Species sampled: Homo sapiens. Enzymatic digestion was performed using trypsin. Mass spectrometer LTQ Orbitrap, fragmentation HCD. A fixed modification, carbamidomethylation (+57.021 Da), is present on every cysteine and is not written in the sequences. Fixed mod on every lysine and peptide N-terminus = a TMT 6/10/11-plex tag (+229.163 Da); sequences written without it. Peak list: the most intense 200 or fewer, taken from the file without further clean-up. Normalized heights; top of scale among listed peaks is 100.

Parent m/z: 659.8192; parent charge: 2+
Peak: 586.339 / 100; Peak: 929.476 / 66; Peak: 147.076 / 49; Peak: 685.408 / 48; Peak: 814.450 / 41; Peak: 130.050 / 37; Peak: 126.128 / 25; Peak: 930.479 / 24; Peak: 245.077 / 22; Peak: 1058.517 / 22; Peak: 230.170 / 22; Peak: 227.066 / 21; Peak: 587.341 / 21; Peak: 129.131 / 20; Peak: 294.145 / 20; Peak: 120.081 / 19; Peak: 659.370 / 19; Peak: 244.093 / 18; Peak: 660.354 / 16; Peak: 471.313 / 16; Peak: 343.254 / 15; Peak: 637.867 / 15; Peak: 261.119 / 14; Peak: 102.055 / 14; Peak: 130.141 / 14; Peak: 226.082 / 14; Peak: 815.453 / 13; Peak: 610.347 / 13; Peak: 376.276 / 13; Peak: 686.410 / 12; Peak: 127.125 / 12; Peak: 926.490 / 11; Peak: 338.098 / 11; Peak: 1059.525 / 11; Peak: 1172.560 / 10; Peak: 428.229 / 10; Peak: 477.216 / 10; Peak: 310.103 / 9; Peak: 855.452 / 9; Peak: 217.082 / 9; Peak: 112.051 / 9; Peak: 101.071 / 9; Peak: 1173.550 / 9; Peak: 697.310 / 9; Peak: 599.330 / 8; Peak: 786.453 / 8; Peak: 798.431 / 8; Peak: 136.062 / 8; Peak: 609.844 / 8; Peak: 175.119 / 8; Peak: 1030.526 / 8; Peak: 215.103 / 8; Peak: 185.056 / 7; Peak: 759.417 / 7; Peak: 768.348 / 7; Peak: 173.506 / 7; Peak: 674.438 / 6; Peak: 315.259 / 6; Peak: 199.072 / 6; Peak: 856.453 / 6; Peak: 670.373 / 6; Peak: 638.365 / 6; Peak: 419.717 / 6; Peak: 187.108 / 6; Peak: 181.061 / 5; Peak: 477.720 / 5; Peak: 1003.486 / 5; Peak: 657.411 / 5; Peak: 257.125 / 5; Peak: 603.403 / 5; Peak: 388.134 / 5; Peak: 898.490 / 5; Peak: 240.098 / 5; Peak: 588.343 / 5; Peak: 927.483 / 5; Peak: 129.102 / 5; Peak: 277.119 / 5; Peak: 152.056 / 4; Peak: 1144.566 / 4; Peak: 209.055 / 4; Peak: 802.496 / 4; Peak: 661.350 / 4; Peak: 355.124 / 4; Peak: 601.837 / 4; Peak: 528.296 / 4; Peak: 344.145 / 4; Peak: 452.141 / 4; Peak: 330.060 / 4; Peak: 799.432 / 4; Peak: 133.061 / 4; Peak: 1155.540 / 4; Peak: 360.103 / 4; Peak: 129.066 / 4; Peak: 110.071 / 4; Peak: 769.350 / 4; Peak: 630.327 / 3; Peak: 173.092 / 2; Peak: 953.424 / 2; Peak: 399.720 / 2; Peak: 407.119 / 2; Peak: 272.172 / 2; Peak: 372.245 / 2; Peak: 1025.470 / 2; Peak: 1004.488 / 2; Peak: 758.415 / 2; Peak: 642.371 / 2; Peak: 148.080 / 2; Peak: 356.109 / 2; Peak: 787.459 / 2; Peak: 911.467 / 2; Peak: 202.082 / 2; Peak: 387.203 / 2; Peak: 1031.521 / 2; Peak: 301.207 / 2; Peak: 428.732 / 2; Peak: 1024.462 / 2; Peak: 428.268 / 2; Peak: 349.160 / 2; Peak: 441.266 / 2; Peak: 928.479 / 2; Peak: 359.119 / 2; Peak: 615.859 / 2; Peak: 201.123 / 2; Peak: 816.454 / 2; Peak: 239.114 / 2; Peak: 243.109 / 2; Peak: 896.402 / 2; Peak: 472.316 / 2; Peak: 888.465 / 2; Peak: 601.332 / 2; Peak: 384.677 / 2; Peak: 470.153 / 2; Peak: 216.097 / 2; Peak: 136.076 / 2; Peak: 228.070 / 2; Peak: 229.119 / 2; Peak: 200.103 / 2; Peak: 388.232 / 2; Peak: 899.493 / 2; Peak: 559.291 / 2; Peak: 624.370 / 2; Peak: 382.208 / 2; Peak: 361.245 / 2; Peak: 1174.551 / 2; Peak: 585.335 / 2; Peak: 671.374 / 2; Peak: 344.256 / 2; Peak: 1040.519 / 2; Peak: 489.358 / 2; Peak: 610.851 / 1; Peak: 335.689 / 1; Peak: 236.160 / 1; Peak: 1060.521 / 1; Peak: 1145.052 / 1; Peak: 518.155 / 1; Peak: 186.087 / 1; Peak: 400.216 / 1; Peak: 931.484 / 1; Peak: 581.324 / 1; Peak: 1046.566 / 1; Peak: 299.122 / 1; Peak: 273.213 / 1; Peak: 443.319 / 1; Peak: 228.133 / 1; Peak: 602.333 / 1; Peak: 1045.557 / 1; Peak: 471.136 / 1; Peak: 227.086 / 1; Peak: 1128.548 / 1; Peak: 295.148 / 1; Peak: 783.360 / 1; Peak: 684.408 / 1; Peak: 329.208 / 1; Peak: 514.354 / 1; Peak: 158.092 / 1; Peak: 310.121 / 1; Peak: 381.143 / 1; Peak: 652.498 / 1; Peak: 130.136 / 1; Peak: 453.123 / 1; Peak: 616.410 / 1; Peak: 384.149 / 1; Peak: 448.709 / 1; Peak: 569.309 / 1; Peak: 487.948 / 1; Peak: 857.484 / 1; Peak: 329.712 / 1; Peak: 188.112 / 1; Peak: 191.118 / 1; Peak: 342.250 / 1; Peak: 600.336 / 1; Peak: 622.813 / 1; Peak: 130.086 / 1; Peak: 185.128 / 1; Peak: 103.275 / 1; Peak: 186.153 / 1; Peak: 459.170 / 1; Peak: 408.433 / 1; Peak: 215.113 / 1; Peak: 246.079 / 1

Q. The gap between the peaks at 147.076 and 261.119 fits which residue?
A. They sit 114.043 apart, and that matches asparagine (N) (residue mass 114.043).

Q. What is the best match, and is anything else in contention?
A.
#1 LQDVEDENQ [99%]

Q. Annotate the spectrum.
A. 101.071 is Q immonium, 102.055 is E immonium, 126.128 is reporter, 127.125 is reporter, 129.066 is y1-18, 129.131 is reporter, 130.136 is reporter, 130.141 is reporter, 147.076 is y1, 148.080 is y1 13C, 187.108 is DV-28 internal, 188.112 is DV-28 internal 13C, 201.123 is VE-28 internal, 215.103 is DV internal, 217.082 is ED-28 internal, 227.066 is ED-18 internal, 228.070 is ED-18 internal 13C, 229.119 is VE internal, 230.170 is whole tag, 243.109 is y2-18, 244.093 is y2-17, 245.077 is ED internal, 246.079 is ED internal 13C, 261.119 is y2, 315.259 is a1, 343.254 is b1, 344.145 is DVE internal, 344.256 is b1 13C, 359.119 is DEN internal, 443.319 is a2, 459.170 is DVED internal, 471.313 is b2, 472.316 is b2 13C, 569.309 is b3-17, 586.339 is b3, 587.341 is b3 13C, 588.343 is b3 13C2, 657.411 is a4, 685.408 is b4, 686.410 is b4 13C, 786.453 is a5, 787.459 is a5 13C, 814.450 is b5, 815.453 is b5 13C, 816.454 is b5 13C2, 911.467 is b6-18, 929.476 is b6, 930.479 is b6 13C, 931.484 is b6 13C2, 1030.526 is a7, 1031.521 is a7 13C, 1058.517 is b7, 1059.525 is b7 13C, 1060.521 is b7 13C2, 1144.566 is a8, 1155.540 is b8-17, 1172.560 is b8

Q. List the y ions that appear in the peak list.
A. y1 and y2.